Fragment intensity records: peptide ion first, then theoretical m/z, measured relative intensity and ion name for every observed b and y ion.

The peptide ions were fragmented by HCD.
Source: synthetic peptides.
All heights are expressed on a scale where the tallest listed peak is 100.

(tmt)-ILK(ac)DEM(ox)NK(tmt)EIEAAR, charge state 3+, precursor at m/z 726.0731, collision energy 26
175.119	20	y1
317.193	31	y3
343.254	26	b1
344.685	10	y6++
446.236	3	y4
456.338	8	b2
523.314	10	y7++
559.320	14	y5
580.335	7	y8++
626.444	5	b3
653.853	21	y9++
688.362	27	y6
718.374	100	y10++
741.471	54	b4
744.928	8	b8++
775.888	7	y11++
809.450	19	b9++
860.940	7	y12++
865.992	8	b10++
917.483	15	y13++
930.513	18	b11++
966.032	4	b12++
1001.550	17	b13++

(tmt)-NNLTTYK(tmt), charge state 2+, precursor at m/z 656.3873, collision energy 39
344.213	69	b1
376.276	97	y1
458.256	100	b2
539.339	62	y2
571.340	67	b3
640.387	61	y3
672.388	54	b4
741.434	79	y4
773.435	37	b5
854.518	28	y5
936.499	23	b6
968.561	25	y6

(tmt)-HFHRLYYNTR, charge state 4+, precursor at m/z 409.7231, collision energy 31
175.119	67	y1
184.118	29	b1++
269.824	23	b4+++
276.167	30	y2
277.140	6	y4++
307.519	8	b5+++
361.873	14	b6+++
367.229	89	b1
374.865	19	y8+++
390.210	70	y3
404.232	39	b4++
423.888	10	y9+++
454.242	6	b8+++
460.774	28	b5++
493.264	36	y7++
514.298	19	b2
542.306	66	b6++
553.273	61	y4
561.794	100	y8++
623.838	12	b7++
635.328	36	y9++
651.356	5	b3
680.859	6	b8++
716.336	12	y5
829.420	8	y6

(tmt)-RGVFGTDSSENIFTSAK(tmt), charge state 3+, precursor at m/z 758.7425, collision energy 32
345.218	2	b4++
373.729	2	b5++
376.276	45	y1
386.271	6	b1
424.253	3	b6++
443.293	2	b2
447.313	35	y2
481.766	90	b7++
525.282	13	b8++
534.345	69	y3
542.361	4	b3
568.799	17	b9++
633.320	56	b10++
635.393	80	y4
689.430	4	b4
690.341	100	b11++
746.451	4	b5
746.883	9	b12++
782.461	65	y5
820.418	4	b13++
847.499	2	b6
895.545	9	y6
962.526	27	b7
1009.588	7	y7
1049.558	5	b8
1136.590	6	b9
1138.631	2	y8
1265.632	17	b10
1312.695	2	y10
1379.675	32	b11
1492.759	1	b12

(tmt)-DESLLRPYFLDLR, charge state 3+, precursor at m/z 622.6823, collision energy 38
175.119	16	y1
288.203	100	y2
345.197	5	b1
472.274	9	b6++
474.240	4	b2
561.272	7	b3
602.332	2	b8++
663.382	3	y5
674.356	12	b4
675.866	5	b9++
696.904	1	y11++
732.408	5	b10++
761.425	3	y12++
787.440	4	b5
789.922	64	b11++
826.446	2	y6
923.499	10	y7
1350.725	1	b9

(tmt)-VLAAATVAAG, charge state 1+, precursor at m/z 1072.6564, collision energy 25
329.239	14	b1
442.323	20	b2
513.360	32	b3
584.397	41	b4
655.434	59	b5
744.425	1	y9
756.482	69	b6
855.550	77	b7
926.587	100	b8
997.624	75	b9

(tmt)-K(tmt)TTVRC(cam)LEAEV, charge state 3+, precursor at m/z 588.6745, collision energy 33
118.086	67	y1
247.129	10	y2
294.218	29	b1++
318.166	5	y3
344.742	14	b2++
395.265	14	b3++
444.800	10	b4++
522.850	14	b5++
602.865	5	b6++
659.407	33	b7++
723.929	100	b8++
759.447	71	b9++
823.969	95	b10++
1076.541	5	y9
1177.588	10	y10